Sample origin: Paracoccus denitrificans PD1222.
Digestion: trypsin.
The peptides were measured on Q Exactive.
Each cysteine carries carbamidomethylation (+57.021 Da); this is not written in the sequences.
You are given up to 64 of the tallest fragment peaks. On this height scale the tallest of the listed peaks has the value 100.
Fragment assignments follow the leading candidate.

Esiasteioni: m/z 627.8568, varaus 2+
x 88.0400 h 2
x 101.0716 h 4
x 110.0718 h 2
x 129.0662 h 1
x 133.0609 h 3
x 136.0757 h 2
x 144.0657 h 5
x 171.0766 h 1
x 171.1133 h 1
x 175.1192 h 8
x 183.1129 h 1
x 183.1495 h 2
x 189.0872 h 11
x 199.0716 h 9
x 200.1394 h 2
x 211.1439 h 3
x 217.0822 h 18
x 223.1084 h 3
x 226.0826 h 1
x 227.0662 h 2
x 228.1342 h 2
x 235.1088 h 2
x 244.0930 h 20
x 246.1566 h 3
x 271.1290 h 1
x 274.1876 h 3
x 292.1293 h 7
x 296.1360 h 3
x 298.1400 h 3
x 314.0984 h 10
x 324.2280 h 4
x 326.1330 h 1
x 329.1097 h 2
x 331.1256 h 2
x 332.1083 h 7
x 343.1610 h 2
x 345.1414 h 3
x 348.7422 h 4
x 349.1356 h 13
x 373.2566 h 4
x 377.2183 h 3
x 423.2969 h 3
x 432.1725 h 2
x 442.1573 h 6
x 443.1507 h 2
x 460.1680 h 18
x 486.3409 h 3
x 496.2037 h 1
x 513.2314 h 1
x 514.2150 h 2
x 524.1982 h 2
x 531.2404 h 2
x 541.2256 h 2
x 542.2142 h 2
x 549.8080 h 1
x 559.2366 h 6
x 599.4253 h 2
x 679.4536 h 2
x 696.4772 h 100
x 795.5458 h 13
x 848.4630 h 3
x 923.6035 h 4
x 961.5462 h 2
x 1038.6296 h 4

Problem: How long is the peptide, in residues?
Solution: 11 amino acid residues.

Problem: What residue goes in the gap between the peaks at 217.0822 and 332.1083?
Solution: The interval measures 115.0261 and matches aspartate (D), residue mass 115.0269.

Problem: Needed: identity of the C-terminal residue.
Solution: R (arginine).

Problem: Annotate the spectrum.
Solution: y6 (696.4772), internal DQ (244.0930), b2 (217.0822), b4 (460.1680), y7 (795.5458), a2 (189.0872), b3-H2O (314.0984), b2-H2O (199.0716), y1 (175.1192), b3 (332.1083), b4-H2O (442.1573), b5 (559.2366), y3 (373.2566), y8 (923.6035), imm Q (101.0716), y6²⁺ (348.7422), internal PII (324.2280), y9 (1038.6296), y4 (486.3409), internal VPII (423.2969), y2 (274.1876), internal PI (211.1439), internal TDQ (345.1414), internal QV (228.1342), internal DQV (343.1610), internal QV-CO (200.1394), y6-NH3 (679.4536), a1 (88.0400), b5-NH3 (542.2142), a5 (531.2404), b5-H2O (541.2256), y5 (599.4253), internal PI-CO (183.1495), a4 (432.1725)

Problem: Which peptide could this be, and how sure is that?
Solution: DTDQVPIIVVR
Match confidence: secure, 99%

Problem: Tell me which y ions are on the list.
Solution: y1, y2, y3, y4, y5, y6, y7, y8 and y9.

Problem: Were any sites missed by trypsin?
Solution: No missed sites.